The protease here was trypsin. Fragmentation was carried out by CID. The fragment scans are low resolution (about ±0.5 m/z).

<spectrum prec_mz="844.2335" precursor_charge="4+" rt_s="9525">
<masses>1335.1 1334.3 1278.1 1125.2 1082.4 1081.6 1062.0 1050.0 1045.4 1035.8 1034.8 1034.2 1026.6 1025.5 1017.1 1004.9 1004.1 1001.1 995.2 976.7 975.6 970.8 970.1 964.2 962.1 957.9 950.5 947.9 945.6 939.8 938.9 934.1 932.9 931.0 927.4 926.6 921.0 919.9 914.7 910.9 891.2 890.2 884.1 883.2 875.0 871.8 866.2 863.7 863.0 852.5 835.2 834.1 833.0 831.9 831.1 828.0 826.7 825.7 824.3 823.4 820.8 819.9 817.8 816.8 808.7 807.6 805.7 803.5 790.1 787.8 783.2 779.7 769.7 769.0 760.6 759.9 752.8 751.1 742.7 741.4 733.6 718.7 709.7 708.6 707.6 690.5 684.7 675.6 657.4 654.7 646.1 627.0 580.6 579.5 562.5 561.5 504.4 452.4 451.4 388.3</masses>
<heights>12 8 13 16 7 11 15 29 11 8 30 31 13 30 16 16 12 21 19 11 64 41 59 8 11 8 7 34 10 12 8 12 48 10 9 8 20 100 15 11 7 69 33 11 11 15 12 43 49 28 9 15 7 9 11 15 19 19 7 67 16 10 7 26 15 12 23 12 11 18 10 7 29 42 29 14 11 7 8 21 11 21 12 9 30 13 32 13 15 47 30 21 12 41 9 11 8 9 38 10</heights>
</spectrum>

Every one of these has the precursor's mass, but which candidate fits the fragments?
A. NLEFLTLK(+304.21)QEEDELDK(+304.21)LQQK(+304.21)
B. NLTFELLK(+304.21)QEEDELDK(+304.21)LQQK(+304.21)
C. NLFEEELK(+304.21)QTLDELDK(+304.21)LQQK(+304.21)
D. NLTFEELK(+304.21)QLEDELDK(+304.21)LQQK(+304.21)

Answer: C

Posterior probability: 99%
Peak identities: y1 (451.4); y2 (579.5); y3 (707.6); y4 (820.8); y6++ (684.7); y9++ (863.0); y10++ (919.9); y11++ (970.1); y12++ (1034.2); y16+++ (957.9); b4 (504.4); b8++ (654.7); b9++ (718.7); b10++ (769.0); b11++ (825.7); b12++ (883.2); b13++ (947.9); b14++ (1004.1); b16++ (1278.1); b17++ (1334.3); b17+++ (890.2); b18+++ (932.9); b19+++ (975.6); y2-H2O (561.5); y1 isotope (452.4); y2 isotope (580.6); y3 isotope (708.6)